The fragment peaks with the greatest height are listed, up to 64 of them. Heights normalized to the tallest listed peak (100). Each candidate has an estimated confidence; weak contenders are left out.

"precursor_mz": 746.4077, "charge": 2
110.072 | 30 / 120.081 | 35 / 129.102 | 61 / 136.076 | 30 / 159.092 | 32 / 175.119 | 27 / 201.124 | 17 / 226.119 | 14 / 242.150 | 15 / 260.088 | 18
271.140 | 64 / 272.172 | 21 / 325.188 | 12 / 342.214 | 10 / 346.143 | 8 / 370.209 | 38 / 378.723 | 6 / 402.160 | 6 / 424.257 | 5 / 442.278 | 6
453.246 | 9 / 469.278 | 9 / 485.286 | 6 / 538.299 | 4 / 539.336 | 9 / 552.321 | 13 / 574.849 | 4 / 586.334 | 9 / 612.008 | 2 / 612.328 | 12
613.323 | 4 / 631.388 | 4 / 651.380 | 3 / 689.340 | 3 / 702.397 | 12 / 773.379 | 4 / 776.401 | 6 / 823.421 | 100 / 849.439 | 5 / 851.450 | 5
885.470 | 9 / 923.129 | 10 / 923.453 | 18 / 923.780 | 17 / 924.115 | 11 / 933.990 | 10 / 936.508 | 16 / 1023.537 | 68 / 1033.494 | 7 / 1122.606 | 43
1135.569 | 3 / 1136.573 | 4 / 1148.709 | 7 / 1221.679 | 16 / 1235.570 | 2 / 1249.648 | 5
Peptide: AAQVVSLPNPGWPR - firm, 99%
Elemental formula: C68H106N20O18; Monoisotopic mass: 1490.7994 Da; Share of listed intensity explained: 53%; Backbone bonds with an ion: 8 of 13; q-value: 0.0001; Order not shown by the fragments: A1-Q3, P8-N9, P10-W12
Fragment ions:
110.072 | 30 n/a / 120.081 | 35 n/a / 129.102 | 61 n/a / 136.076 | 30 n/a / 159.092 | 32 immonium W / 175.119 | 27 y1 / 201.124 | 17 int. SL / 226.119 | 14 n/a / 242.150 | 15 n/a / 260.088 | 18 n/a
271.140 | 64 b3 / 272.172 | 21 y2 / 325.188 | 12 int. LPN / 342.214 | 10 a4 / 346.143 | 8 n/a / 370.209 | 38 b4 / 378.723 | 6 n/a / 402.160 | 6 n/a / 424.257 | 5 n/a / 442.278 | 6 n/a
453.246 | 9 n/a / 469.278 | 9 b5 / 485.286 | 6 n/a / 538.299 | 4 b6-H2O / 539.336 | 9 n/a / 552.321 | 13 n/a / 574.849 | 4 n/a / 586.334 | 9 n/a / 612.008 | 2 n/a / 612.328 | 12 y5
613.323 | 4 n/a / 631.388 | 4 n/a / 651.380 | 3 b7-H2O / 689.340 | 3 n/a / 702.397 | 12 n/a / 773.379 | 4 n/a / 776.401 | 6 n/a / 823.421 | 100 y7 / 849.439 | 5 n/a / 851.450 | 5 n/a
885.470 | 9 n/a / 923.129 | 10 n/a / 923.453 | 18 n/a / 923.780 | 17 n/a / 924.115 | 11 n/a / 933.990 | 10 n/a / 936.508 | 16 y8 / 1023.537 | 68 y9 / 1033.494 | 7 n/a / 1122.606 | 43 y10
1135.569 | 3 n/a / 1136.573 | 4 n/a / 1148.709 | 7 n/a / 1221.679 | 16 y11 / 1235.570 | 2 n/a / 1249.648 | 5 n/a

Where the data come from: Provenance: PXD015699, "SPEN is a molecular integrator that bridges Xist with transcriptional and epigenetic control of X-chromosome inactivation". Derived from Mus musculus. The sample: material: nuclear extract; extract: GFP-trap immunoprecipitate. The digest was prepared with trypsin. Note that the data were acquired on Q Exactive HF-X with HCD fragmentation.